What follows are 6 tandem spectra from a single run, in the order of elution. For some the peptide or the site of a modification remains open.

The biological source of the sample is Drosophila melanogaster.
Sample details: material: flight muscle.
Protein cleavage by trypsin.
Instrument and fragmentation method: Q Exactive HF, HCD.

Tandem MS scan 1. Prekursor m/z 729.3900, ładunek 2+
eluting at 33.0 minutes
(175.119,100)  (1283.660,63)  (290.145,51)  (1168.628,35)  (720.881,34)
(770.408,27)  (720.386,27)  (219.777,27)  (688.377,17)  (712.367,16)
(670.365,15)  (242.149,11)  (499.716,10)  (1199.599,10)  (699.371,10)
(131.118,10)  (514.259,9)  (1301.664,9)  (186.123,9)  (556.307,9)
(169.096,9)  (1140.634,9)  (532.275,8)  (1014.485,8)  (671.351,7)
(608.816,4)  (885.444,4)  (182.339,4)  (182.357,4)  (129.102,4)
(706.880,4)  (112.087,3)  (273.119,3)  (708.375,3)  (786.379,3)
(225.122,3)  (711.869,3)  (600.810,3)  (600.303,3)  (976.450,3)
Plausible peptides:
- LQK[Carbamidomethyl]EVDRLEDR | 75%
Peak identities:
175.119,y1
290.145,y2
532.275,y4
688.377,y5
608.816,y9(2+)
242.149,b2
556.307,b4
770.408,b6
1168.628,b9
1283.660,b10
273.119,y2-NH3
514.259,y4-H2O
670.365,y5-H2O
671.351,y5-NH3
786.379,y6-NH3
885.444,y7-NH3
1014.485,y8-NH3
1199.599,y9-NH3
600.303,y9-NH3(2+)
225.122,b2-NH3
1140.634,a9
720.386,precursor-H2O(2+)
720.881,precursor-NH3(2+)
112.087,Imm-R-NH3
600.810,y9-NH3(2+) M+1

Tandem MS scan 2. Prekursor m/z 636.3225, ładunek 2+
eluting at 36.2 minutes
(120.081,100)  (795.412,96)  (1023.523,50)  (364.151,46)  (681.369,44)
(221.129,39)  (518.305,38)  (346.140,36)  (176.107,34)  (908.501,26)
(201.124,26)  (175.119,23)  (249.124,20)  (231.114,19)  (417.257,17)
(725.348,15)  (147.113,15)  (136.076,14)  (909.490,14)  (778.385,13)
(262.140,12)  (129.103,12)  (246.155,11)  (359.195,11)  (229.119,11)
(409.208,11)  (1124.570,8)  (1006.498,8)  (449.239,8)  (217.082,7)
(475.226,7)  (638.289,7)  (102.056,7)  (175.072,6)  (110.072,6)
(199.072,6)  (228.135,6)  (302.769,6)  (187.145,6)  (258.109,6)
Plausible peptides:
- FTDINYTGK[Carbamidomethyl]R | 75%
Peak identities:
175.119,y1
417.257,y3
518.305,y4
681.369,y5
795.412,y6
908.501,y7
1023.523,y8
1124.570,y9
249.124,b2
364.151,b3
778.385,y6-NH3
1006.498,y8-NH3
231.114,b2-H2O
346.140,b3-H2O
221.129,a2
199.072,int. TD-H2O
201.124,int. DI-CO
217.082,int. TD
228.135,int. IN
229.119,int. DI
120.081,Imm-F
136.076,Imm-Y

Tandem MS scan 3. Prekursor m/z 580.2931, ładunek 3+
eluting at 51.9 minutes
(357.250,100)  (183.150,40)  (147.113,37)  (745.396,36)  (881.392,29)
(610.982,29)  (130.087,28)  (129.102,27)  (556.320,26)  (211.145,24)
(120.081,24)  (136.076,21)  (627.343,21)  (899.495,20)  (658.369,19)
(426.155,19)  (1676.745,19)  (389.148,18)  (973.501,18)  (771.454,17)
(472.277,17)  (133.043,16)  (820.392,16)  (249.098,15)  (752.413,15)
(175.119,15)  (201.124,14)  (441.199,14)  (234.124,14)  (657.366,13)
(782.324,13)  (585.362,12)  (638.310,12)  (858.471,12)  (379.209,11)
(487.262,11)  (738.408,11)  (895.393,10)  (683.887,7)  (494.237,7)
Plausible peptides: no reliable match

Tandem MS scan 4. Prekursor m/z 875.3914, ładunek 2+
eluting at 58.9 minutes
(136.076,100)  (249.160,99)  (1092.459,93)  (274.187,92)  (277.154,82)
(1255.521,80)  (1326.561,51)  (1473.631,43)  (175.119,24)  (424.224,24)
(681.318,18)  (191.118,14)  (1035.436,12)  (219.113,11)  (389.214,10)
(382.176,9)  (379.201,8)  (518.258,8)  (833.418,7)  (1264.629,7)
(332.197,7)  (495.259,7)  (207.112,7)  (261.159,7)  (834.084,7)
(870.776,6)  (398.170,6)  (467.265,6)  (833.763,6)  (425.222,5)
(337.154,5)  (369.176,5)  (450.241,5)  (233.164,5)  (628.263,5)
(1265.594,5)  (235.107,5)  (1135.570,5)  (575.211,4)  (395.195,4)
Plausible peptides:
- YLFAYGN[Ammonia-loss]QEYEDVR | 65%
- YLFAYGNQ[Ammonia-loss]EYEDVR | 5%
Peak identities under the best match:
175.119,y1
274.187,y2
389.214,y3
518.258,y4
681.318,y5
1035.436,y8
1092.459,y9
1255.521,y10
628.263,y10(2+)
1326.561,y11
1473.631,y12
277.154,b2
424.224,b3
495.259,b4
249.160,a2
467.265,a4
191.118,int. FA-CO
207.112,int. AY-CO
219.113,int. FA
233.164,int. LF-CO
235.107,int. AY
261.159,int. LF
332.197,int. LFA
382.176,int. FAY
136.076,Imm-Y

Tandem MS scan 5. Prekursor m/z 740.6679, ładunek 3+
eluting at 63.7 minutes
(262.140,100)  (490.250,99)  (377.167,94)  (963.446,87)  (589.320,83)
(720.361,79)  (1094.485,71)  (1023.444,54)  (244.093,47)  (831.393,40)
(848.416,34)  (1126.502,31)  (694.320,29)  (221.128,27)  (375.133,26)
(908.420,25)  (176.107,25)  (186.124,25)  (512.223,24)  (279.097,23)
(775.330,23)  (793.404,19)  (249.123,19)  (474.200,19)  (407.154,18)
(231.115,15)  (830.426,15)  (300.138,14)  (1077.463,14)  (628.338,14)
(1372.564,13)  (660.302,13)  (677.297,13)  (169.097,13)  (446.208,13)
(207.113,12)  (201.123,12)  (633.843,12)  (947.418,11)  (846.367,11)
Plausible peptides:
- FTMK[Carbamidomethyl]EVDDAYDQMVIDDK | 65%
- FTMKE[Carbamidomethyl]VDDAYDQMVIDDK | 10%
Peak identities under the best match:
262.140,y2
377.167,y3
490.250,y4
589.320,y5
720.361,y6
848.416,y7
963.446,y8
1126.502,y9
249.123,b2
694.320,b5
793.404,b6
908.420,b7
1023.444,b8
512.223,b8(2+)
1094.485,b9
1372.564,b11
831.393,y7-NH3
231.115,b2-H2O
677.297,b5-NH3
1077.463,b9-NH3
221.128,a2
244.093,int. DQ
279.097,int. YD
375.133,int. DQM
407.154,int. YDQ
446.208,int. MK[Carbamidomethyl]E
474.200,int. DQMV

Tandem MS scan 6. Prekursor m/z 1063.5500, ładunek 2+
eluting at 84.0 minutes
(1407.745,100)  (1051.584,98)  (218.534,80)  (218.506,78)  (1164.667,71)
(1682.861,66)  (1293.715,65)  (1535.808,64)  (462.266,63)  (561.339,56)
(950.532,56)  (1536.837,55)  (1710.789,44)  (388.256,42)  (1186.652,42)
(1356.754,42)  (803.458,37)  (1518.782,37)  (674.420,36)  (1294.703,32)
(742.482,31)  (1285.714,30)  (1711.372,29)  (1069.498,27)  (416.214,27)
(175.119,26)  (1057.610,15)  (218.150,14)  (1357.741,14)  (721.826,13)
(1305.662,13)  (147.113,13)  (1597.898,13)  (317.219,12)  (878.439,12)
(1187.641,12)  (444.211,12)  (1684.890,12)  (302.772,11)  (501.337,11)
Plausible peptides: no reliable match